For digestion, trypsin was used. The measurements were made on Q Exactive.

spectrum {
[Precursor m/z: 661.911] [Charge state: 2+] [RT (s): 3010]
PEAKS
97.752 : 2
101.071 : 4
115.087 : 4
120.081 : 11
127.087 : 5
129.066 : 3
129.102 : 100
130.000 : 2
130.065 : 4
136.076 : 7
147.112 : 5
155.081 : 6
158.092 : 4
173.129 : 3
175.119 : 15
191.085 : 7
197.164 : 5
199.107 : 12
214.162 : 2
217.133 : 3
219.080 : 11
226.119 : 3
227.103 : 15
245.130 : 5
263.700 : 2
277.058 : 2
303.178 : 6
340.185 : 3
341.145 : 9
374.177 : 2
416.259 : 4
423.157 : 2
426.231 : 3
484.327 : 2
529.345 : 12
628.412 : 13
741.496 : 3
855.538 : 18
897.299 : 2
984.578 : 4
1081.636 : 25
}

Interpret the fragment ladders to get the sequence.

Precursor record: m/z 661.911 | charge 2+ | neutral mass 1321.807 Da.

The y series is read from the C-terminus and starts from water plus a proton (19.018):
y1 175.119: +156.101 = R
y 303.178: +128.059 = a gap that could be Q, or A + G
y 416.259: +113.081 = L/I
y 529.345: +113.086 = L/I
y 628.412: +99.067 = V
y 741.496: +113.084 = L/I
y 855.538: +114.042 = N
y 984.578: +129.040 = E
y 1081.636: +97.058 = P
The gap from the last y ion to the whole peptide (MH+) is 241.18, which corresponds to a gap that could be K + L/I

Result: {241.18}PENLVLL{128.059}R, incomplete where a mass is shown. Read L as L or I.

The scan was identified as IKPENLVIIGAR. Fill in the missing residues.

241.18 = IK (calculated 241.179)
128.059 = GA (calculated 128.059)
The peptide's calculated mass is 1321.808 Da.

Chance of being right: 0.98
Ions assigned:
y_10: 1081.636
y_8: 855.538
y_1: 175.119
y_6: 628.412
y_5: 529.345
internal PEN: 341.145
y_3: 303.178
y_4: 416.259
y_9: 984.578
y_1-NH3: 158.092
y_7: 741.496